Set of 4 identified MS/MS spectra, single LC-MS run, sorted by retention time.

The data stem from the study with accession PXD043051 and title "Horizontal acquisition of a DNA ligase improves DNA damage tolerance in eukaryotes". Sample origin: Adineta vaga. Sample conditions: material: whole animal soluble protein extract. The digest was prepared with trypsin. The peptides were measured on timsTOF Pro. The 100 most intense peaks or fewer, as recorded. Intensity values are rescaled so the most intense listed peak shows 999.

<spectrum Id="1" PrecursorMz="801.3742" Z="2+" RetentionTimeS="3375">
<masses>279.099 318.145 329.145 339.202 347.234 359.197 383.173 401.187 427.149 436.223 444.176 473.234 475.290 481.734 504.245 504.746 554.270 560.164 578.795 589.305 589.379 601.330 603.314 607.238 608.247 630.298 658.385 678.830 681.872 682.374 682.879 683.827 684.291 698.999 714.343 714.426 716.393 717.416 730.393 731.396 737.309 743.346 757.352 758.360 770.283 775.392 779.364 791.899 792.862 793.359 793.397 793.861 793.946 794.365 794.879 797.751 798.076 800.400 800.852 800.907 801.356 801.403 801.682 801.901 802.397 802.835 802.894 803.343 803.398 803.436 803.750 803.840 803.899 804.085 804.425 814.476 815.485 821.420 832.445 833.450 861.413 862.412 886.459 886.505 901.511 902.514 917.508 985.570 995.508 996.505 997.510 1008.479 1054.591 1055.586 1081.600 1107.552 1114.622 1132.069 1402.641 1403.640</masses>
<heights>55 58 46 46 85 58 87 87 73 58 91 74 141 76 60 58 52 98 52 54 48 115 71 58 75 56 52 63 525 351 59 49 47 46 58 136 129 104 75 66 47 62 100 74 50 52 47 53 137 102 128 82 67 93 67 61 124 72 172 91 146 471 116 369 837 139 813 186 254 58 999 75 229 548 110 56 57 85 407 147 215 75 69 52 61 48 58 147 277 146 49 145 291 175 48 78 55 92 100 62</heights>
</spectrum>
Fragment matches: y3+ +SLK = 347.234; y4+ +Q = 475.290; y6+ +EI = 717.416; y7+ +D = 832.445; y8+ +Y = 995.508; y11+ +EDY = 1402.641; b3+ +AQE = 329.145; b4+ +D = 444.176; b5+ +Y = 607.238; b4-NH3+ = 427.149; parent-NH3++ = 792.862; parent-NH3++ 13C = 793.359; parent-NH3++ 13C2 = 793.861; parent-NH3++ 13C3 = 794.365; y7+ 13C = 833.450; y8+ 13C = 996.505; y8+ 13C2 = 997.510; y11+ 13C = 1403.640
Best hit: AQEDYYDEIQSLK (confident, 99%)
PTMs: none
Cleavages seen: 8 of 12
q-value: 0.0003

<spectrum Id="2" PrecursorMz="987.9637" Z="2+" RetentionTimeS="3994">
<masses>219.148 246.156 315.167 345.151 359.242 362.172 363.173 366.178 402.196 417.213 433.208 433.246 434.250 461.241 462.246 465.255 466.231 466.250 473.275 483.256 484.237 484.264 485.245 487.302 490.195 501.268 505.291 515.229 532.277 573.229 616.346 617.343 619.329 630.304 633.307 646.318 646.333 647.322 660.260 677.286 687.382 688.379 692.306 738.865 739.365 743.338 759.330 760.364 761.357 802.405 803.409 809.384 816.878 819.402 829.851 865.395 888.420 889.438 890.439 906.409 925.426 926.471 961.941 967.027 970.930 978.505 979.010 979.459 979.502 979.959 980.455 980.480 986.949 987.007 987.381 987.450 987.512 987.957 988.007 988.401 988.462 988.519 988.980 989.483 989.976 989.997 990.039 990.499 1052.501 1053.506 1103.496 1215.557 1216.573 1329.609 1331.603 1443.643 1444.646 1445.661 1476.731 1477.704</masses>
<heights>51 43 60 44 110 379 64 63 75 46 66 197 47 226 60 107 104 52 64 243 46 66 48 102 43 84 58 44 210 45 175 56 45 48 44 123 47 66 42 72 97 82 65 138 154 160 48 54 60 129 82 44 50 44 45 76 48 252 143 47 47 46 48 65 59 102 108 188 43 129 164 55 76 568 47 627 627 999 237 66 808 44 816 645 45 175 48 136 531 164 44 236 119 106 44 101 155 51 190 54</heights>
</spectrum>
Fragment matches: y2+ +AR = 246.156; y3+ +L = 359.242; y4+ +Q = 487.302; y5+ +E = 616.346; y6+ +A = 687.382; y7+ +D = 802.405; y8+ +S = 889.438; y9+ +Y = 1052.501; y10+ +Y = 1215.557; y11+ +N = 1329.609; y12+ +N = 1443.643; b3+ +FVD = 362.172; b4+ +V = 461.241; b5+ +A = 532.277; b6+ +N = 646.318; b7+ +N = 760.364; b7-NH3+ = 743.338; b8-NH3+ = 906.409; a2+ = 219.148; a4+ = 433.246; parent-NH3++ = 979.459; parent++ = 987.957; b3+ 13C = 363.173; a4+ 13C = 434.250; b4+ 13C = 462.246; b6+ 13C = 647.322; y6+ 13C = 688.379; y7+ 13C = 803.409; y8+ 13C = 890.439; parent-NH3++ 13C = 979.959; parent-NH3++ 13C2 = 980.455; parent++ 13C = 988.462; y9+ 13C = 1053.506; y12+ 13C = 1444.646; y12+ 13C2 = 1445.661
Best hit: FVDVANNYYSDAEQLAR (confident, 99%)
PTMs: none
Cleavages seen: 13 of 16
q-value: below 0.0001

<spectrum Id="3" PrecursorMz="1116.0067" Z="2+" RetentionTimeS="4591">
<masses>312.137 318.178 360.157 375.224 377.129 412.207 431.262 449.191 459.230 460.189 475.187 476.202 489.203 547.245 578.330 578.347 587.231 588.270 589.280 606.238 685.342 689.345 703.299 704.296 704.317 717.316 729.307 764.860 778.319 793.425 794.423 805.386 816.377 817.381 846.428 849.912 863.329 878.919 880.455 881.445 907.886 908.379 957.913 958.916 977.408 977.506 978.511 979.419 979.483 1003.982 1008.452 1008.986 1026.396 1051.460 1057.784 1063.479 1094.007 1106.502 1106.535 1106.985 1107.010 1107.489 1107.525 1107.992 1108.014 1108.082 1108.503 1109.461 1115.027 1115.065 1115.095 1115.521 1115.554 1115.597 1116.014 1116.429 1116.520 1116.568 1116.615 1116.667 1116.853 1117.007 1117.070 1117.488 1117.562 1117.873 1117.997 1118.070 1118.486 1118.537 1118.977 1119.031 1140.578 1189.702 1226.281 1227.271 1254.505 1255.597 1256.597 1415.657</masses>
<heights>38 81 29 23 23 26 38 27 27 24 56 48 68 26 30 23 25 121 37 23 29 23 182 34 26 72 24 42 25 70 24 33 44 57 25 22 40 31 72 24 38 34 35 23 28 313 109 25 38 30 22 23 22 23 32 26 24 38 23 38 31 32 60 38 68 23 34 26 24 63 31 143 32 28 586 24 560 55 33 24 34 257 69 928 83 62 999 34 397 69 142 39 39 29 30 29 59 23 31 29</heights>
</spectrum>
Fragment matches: y8+ = 880.455; y9+ +P = 977.506; y10+ +Y = 1140.578; y11+ +D = 1255.597; y13++ +LC(cam) = 764.860; y15++ +ID = 878.919; b4+ = 475.187; b5+ +I = 588.270; b6+ +D = 703.299; b7+ +L = 816.377; b10+ +C(cam)DY = 1254.505; int DMI = 360.157; int EDMI = 489.203; y9+ 13C = 978.511; y11+ 13C = 1256.597
Best hit: VEDMIDLC(cam)DYPNSQFVTGK (confident, 99%)
PTMs: carbamidomethylation on C8
Cleavages seen: 8 of 18
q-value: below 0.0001

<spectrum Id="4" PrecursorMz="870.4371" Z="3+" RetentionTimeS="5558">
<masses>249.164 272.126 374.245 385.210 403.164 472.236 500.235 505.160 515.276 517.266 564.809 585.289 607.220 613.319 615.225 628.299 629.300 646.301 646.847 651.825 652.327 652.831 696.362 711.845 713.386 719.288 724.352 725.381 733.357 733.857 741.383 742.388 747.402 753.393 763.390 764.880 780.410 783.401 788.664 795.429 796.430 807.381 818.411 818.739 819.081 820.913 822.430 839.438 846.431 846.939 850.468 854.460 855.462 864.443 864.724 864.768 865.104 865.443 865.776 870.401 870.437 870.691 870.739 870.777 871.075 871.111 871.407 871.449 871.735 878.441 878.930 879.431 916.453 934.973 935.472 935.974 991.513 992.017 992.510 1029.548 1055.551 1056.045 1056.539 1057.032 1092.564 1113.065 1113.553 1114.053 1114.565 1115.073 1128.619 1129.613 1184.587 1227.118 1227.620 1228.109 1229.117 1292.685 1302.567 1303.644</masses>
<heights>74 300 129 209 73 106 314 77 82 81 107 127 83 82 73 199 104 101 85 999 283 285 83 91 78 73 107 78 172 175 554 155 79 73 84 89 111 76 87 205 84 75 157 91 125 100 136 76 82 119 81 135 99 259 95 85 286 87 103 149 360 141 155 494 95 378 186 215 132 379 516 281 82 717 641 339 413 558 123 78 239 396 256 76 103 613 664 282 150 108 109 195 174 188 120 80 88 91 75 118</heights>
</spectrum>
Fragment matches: y4+ = 585.289; y6+ +PL = 795.429; y8+ +LM(ox) = 1055.551; y13++ = 820.913; y14++ +D = 878.441; y15++ +L = 934.973; y16++ +L = 991.513; y18++ +DQ = 1113.065; y20++ +DL = 1227.118; y20+++ = 818.411; b3+ +GVD = 272.126; b4+ +L = 385.210; b5+ +D = 500.235; b6+ +Q = 628.299; b7+ +L = 741.383; b8+ +L = 854.460; y14-CH4SO++ = 846.431; b7-NH3+ = 724.352; a7+ = 713.386; parent-H2O+++ = 864.443; parent+++ = 870.437; b6+ 13C = 629.300; b7+ 13C = 742.388; y6+ 13C = 796.430; y20+++ 13C = 818.739; y14-CH4SO++ 13C = 846.939; b8+ 13C = 855.462; parent+++ 13C = 870.777; parent+++ 13C2 = 871.111; parent+++ 13C3 = 871.449; y15++ 13C = 935.472; y15++ 13C2 = 935.974; y16++ 13C = 992.017; y16++ 13C2 = 992.510; y20++ 13C = 1227.620
Best hit: GVDLDQLLDLNTEQLM(ox)PLLHC(cam)R (confident, 98%)
PTMs: oxidation on M16 and carbamidomethylation on C21
Cleavages seen: 11 of 21